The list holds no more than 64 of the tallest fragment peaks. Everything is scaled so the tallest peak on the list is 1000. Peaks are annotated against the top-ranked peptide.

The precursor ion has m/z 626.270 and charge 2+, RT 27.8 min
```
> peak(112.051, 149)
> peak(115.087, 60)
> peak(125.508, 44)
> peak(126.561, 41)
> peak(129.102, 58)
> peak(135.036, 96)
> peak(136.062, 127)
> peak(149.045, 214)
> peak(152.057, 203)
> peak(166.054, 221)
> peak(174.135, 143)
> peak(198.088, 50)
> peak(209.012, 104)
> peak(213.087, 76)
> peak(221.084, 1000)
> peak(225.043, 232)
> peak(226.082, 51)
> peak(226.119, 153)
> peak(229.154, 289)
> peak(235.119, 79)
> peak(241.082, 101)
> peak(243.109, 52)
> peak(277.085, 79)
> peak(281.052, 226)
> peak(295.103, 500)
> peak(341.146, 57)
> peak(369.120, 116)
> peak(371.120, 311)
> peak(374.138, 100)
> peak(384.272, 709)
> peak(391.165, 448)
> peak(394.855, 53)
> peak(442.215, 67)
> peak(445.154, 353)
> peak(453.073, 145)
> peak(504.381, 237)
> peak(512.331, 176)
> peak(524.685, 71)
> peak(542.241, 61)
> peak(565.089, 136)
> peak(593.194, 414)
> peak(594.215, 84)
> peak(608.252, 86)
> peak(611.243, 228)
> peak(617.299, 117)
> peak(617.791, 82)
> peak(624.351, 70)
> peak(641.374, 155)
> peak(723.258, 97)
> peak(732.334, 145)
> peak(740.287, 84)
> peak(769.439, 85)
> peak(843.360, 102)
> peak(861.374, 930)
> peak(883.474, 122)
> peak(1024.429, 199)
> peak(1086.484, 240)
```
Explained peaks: 166.054: y(1)+ +M(ox); 391.165: y(3)+ +PQ; 235.119: b(2)+ +HP; 617.299: b(6)+; 732.334: b(7)+ +D; 861.374: b(8)+ +E; 1086.484: b(10)+ +PQ; 277.085: y(2)-NH3+; 374.138: y(3)-NH3+; 843.360: b(8)-H2O+
Peptide candidates:
* HPPDAVDEPQM(ox) (prob. 99%)
Intensity explained: 23%
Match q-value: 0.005
Protein match: DNA (cytosine-5)-methyltransferase 1 (DNMT1, P26358)
Position in protein: 370-380
Organism: Homo sapiens
Stretches of unproven order: H1-P2, P3-V6, P9-Q10

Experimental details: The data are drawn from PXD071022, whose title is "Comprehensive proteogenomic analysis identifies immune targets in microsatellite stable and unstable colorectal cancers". The sample analysed here came from Homo sapiens. Recorded for this sample: material: primary tumor tissue (rectum); clinical group: rectum adenocarcinoma; extract: HLA class I peptides (W6/32 immunoprecipitation). Prep note: protease digestion skipped. Measurements were performed with Orbitrap Ascend as the instrument.